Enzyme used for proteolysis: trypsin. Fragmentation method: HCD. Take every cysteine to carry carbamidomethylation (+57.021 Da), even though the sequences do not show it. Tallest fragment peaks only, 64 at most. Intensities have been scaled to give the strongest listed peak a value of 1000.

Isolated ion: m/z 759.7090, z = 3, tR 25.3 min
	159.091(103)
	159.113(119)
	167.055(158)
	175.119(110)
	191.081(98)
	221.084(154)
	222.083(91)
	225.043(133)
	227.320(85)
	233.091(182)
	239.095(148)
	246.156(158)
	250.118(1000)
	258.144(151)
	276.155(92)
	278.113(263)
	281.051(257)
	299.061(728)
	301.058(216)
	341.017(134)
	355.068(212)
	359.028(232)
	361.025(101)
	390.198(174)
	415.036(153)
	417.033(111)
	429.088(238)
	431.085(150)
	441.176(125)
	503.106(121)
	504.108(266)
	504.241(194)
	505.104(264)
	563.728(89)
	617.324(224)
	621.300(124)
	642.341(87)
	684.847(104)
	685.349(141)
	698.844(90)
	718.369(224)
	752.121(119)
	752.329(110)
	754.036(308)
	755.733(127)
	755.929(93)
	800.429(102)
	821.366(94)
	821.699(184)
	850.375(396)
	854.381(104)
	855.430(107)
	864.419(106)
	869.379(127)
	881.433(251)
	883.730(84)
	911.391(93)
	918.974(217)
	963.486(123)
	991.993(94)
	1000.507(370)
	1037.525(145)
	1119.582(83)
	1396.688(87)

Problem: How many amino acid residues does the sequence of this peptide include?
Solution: Peptide length = 19 residues.

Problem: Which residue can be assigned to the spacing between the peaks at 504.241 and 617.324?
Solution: Observed 113.083, residue mass 113.084, matched to leucine or isoleucine (L/I).

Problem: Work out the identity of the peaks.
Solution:
mz,ion
276.155,y2
390.198,y3
504.241,y4
617.324,y5
718.369,y6
881.433,y7
1037.525,y9
918.974,y16++
1000.507,y17++
278.113,b2
441.176,b3
1396.688,b12
698.844,b12++
258.144,y2-H2O
991.993,y17-NH3++
250.118,a2
754.036,precursor-NH3+++

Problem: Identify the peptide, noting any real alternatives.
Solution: NYYKLRTEGDGVYTLNNEK
Estimated confidence: high